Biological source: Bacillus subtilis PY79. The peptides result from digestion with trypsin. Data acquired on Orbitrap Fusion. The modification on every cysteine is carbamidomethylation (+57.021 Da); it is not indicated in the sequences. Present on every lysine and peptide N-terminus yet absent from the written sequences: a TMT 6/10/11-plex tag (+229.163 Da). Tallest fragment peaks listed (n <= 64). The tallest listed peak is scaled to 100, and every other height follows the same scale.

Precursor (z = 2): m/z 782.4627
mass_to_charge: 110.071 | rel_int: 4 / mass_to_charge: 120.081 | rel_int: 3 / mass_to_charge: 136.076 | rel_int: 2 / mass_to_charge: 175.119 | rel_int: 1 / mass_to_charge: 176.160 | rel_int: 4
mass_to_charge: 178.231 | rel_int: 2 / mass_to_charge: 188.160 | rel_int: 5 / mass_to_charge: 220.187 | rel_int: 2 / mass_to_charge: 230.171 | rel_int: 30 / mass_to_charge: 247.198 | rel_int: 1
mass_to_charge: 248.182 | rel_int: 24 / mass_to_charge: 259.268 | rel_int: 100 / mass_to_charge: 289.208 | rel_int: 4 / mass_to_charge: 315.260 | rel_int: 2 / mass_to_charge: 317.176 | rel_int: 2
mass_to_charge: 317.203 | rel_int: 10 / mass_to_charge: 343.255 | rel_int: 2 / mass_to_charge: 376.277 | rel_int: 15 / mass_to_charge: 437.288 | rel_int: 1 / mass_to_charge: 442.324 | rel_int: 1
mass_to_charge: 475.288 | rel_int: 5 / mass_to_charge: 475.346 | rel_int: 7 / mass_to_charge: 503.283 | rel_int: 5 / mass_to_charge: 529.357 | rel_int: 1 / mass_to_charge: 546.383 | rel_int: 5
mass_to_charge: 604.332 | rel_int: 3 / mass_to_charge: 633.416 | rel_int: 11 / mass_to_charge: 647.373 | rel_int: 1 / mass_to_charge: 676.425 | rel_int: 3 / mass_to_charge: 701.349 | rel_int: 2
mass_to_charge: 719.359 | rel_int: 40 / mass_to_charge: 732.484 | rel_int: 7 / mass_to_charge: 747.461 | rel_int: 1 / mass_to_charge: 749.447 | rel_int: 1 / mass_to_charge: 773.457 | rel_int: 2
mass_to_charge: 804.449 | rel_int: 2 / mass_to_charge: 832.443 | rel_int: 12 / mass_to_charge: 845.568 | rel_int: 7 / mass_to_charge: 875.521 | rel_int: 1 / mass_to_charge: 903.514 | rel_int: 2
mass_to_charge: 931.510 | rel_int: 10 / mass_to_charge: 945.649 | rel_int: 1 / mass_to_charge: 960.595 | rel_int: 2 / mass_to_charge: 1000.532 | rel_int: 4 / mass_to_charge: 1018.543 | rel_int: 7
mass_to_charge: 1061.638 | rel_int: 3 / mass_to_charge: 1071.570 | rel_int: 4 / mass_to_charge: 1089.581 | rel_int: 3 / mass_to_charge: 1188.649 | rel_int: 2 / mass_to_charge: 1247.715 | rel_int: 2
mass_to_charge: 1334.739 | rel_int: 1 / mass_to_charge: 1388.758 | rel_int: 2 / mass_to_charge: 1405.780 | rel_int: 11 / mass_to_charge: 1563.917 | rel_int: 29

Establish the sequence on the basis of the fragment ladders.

With a charge of 2+, the precursor at m/z 782.4627 amounts to 1562.911 Da as a neutral molecule.

y ladder from the C-terminus, baseline water + proton = 19.018:
y1 376.277: +357.259 = K(+229.16)
y2 475.346: +99.069 = V
y3 546.383: +71.037 = A
y4 633.416: +87.033 = S
y5 732.484: +99.068 = V
y6 845.568: +113.084 = L/I
y7 960.595: +115.027 = D
y8 1061.638: +101.043 = T
y9 1247.715: +186.077 = W
Interval from the last y ion to the full peptide (MH+): 316.20 = S with the terminal +229.16

Reading from the N-terminal end, the b series starts at a proton (1.007):
b1 317.203: +316.196 = S with the terminal +229.16
b2 503.283: +186.080 = W
b3 604.332: +101.049 = T
b4 719.359: +115.027 = D
b5 832.443: +113.084 = L/I
b6 931.510: +99.067 = V
b7 1018.543: +87.033 = S
b8 1089.581: +71.038 = A
b9 1188.649: +99.068 = V
Difference between MH+ less water and the last b ion: 357.26 = K(+229.16)

Spectrum assigned to SWTDIVSAVK (calc. 1562.907 Da). These steps cannot tell L from I.

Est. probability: 99%
Peaks accounted for: 376.277 (y1); 475.346 (y2); 546.383 (y3); 633.416 (y4); 732.484 (y5); 845.568 (y6); 960.595 (y7); 1061.638 (y8); 1247.715 (y9); 317.203 (b1); 503.283 (b2); 604.332 (b3); 719.359 (b4); 832.443 (b5); 931.510 (b6); 1018.543 (b7); 1089.581 (b8); 1188.649 (b9); 529.357 (y3-NH3); 701.349 (b4-H2O); 1000.532 (b7-H2O); 1071.570 (b8-H2O); 289.208 (a1); 475.288 (a2); 804.449 (a5); 903.514 (a6); 773.457 (precursor-H2O++); 1563.917 (precursor); 230.171 (intact tag)